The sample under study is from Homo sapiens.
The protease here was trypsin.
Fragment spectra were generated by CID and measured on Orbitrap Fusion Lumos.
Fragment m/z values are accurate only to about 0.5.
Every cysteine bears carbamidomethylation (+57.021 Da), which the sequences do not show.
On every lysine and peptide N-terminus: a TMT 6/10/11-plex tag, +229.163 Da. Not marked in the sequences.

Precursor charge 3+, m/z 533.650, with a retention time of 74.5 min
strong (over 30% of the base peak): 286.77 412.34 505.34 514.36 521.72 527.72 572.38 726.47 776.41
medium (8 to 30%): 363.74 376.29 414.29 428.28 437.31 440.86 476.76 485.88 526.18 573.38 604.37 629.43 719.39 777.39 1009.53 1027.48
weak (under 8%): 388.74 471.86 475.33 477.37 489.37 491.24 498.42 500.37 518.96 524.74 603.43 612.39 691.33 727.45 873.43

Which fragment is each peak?
286.77 = y3++ | 363.74 = y5++ | 376.29 = y1 | 388.74 = b5++ | 412.34 = y6++ | 428.28 = b6-H2O++ | 437.31 = b6++ | 440.86 = y7++ | 475.33 = y2 | 476.76 = b7-H2O++ | 485.88 = b7++ | 489.37 = y8-H2O++ | 498.42 = y8++ | 505.34 = b2 | 514.36 = b8++ | 527.72 = precursor-H2O+++ | 572.38 = y3 | 573.38 = y3 isotope | 603.43 = b10-H2O++ | 604.37 = b3 | 629.43 = y4 | 691.33 = a4 | 719.39 = b4 | 726.47 = y5 | 727.45 = y5 isotope | 776.41 = b5 | 777.39 = b5 isotope | 873.43 = b6 | 1009.53 = b8-H2O | 1027.48 = b8

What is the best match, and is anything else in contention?
* QFVDGPPGPVK 99%

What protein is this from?
Rac GTPase-activating protein 1 (RACGAP1, Q9H0H5), residues 189 to 199.

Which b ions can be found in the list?
b2, b3, b4, b5, b6, b7 and b8.

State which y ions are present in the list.
y1, y2, y3, y4, y5, y6, y7 and y8.